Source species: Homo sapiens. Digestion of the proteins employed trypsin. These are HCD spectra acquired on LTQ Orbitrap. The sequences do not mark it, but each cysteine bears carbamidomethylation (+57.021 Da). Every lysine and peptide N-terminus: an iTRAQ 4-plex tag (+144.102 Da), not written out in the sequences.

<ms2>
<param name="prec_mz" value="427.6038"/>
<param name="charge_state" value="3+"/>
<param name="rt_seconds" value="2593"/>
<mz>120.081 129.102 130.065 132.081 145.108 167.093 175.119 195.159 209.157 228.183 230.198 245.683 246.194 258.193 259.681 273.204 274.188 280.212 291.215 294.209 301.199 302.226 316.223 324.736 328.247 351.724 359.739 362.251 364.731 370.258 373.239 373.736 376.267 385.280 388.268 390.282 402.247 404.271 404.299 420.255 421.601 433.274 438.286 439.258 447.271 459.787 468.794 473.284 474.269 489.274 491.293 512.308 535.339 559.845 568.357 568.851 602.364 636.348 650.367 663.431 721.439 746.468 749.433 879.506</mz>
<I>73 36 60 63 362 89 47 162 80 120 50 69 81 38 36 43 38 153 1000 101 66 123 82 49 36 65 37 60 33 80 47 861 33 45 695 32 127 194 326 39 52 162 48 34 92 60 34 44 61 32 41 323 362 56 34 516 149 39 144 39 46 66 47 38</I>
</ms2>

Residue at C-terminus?
K, lysine.

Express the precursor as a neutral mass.
Computed: 1279.790 Da. Method: (m/z − 1.00728) × 3.

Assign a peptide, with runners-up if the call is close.
KTLDMIK
Match confidence: secure

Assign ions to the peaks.
y1+ +K 291.215
y2+ +I 404.299
y3+ +M 535.339
y4+ +D 650.367
b1++ +K 209.157
b2++ +T 259.681
b3++ +L 316.223
b4+ +D 746.468
b4++ 373.736
b5++ +M 439.258
y1-H2O+ 273.204
y1-NH3+ 274.188
b4-H2O++ 364.731
precursor-H2O+++ 421.601
cleaved tag 145.108

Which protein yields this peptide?
Putative endoplasmin-like protein (HSP90B2P, Q58FF3), residues 124 to 130 (not unique: other genes encoding it, 1).